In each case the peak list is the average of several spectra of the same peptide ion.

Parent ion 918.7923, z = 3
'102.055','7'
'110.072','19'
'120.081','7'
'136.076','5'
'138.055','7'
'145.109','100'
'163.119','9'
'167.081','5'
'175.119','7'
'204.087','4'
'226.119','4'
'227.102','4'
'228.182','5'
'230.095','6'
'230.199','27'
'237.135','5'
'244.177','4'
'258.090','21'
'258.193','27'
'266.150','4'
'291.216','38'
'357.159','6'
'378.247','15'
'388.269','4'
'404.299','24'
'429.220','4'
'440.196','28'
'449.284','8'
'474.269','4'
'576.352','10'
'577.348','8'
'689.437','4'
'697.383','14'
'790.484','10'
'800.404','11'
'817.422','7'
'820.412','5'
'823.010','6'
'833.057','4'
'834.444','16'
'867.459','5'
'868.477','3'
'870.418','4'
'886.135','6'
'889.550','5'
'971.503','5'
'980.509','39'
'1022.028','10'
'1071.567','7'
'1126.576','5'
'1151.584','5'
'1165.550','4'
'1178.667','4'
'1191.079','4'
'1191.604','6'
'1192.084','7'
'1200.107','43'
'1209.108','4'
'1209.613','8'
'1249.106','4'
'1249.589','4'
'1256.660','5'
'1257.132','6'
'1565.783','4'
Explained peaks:
immonium E 102.06
cleaved tag 145.11
int. PE 227.10
int. PC(cam)-CO 230.10
a1 230.20
int. PC(cam) 258.09
b1 258.19
y1 291.22
int. PC(cam)V 357.16
y2 378.25
y3 449.28
y4 577.35
b5-H3PO4 697.38
y6-NH3 817.42
y20³⁺ 833.06
y6 834.44
y14²⁺ 867.46
parent-H3PO4³⁺ 886.14
y16-H2O²⁺ 971.50
y16²⁺ 980.51
y17-H3PO4²⁺ 1022.03
y18-H3PO4²⁺ 1071.57
y19-H3PO4²⁺ 1151.58
y9 1165.55
y20-H3PO4²⁺ 1200.11
y20²⁺ 1249.11
y20²⁺ M+1 1249.59
Peptide call: (itraq4)-IPC(cam)VT(ph)PETVVIRSEDQEQASK(itraq4)
Probability correct: 99%
Also possible: nothing close
Molecular formula: C108[13C]6H193N30[15N]2O42PS | Calculated monoisotopic mass: 2753.3550 Da | Share of listed intensity explained: 63% | Bonds covered: 9 of 20 | Protein: Ankyrin-1 (Ank1, Q02357) | Organism: Mus musculus

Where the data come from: The sample is from Mus musculus. Peptide fragmentation: HCD.